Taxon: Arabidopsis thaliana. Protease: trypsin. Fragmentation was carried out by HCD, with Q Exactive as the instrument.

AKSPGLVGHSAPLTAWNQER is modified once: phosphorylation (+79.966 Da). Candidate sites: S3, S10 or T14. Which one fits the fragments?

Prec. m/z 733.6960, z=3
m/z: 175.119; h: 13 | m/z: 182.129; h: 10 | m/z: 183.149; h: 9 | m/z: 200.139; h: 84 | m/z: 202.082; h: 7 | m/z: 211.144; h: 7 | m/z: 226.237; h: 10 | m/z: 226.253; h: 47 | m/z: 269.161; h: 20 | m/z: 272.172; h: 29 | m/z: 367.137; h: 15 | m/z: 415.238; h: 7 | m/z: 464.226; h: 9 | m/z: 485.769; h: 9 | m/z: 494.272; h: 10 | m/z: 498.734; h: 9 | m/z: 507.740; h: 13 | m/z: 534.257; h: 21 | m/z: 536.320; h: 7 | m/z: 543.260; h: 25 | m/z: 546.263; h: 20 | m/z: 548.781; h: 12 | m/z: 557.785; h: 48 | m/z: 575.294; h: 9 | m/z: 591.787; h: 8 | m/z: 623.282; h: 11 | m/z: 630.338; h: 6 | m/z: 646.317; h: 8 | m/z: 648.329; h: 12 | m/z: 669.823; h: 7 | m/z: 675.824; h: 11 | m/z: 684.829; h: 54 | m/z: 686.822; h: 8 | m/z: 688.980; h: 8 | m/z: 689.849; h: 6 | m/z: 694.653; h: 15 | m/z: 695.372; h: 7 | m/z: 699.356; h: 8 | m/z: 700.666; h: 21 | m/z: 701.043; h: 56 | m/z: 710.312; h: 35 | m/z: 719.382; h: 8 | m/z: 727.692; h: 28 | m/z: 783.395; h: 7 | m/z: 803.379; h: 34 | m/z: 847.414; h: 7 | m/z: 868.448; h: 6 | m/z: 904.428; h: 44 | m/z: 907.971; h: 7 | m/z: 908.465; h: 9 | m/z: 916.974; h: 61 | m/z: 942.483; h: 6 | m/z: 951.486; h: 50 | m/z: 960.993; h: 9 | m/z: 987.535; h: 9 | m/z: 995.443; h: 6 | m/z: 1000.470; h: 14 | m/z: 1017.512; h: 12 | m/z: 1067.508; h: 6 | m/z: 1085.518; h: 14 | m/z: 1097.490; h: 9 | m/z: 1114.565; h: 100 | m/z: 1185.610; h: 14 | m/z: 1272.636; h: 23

The position is S3, as in AKS[Phospho]PGLVGHSAPLTAWNQER. Ion evidence (b3 at 367.137, y17++ at 916.974 and y11 at 1272.636) fits S3, not S10. S3 accounts for y9++ at 557.785, y17++ at 916.974 and y9 at 1114.565, which T14 cannot do.

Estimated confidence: very high
Explained peaks: 175.12 [y1] | 182.13 [b2-H2O] | 183.15 [PL-CO internal] | 200.14 [b2] | 211.14 [PL internal] | 269.16 [b3-H3PO4] | 367.14 [b3] | 415.24 [b9-H3PO4++] | 464.23 [b9++] | 494.27 [b11-H3PO4++] | 498.73 [b10-H2O++] | 507.74 [b10++] | 534.26 [b11-H2O++] | 536.32 [b6-H3PO4] | 543.26 [b11++] | 546.26 [y4] | 548.78 [y9-H2O++] | 557.79 [y9++] | 591.79 [b12++] | 648.33 [b13++] | 689.85 [b14-H2O++] | 701.04 [p-H3PO4+++] | 727.69 [p-H2O+++] | 783.40 [y14++] | 803.38 [y6] | 868.45 [y16++] | 904.43 [y7] | 907.97 [y17-H2O++] | 908.47 [y17-NH3++] | 916.97 [y17++] | 951.49 [y18-H3PO4++] | 987.54 [b11-H3PO4] | 1000.47 [y18++] | 1017.51 [y8] | 1067.51 [b11-H2O] | 1085.52 [b11] | 1114.57 [y9] | 1185.61 [y10] | 1272.64 [y11]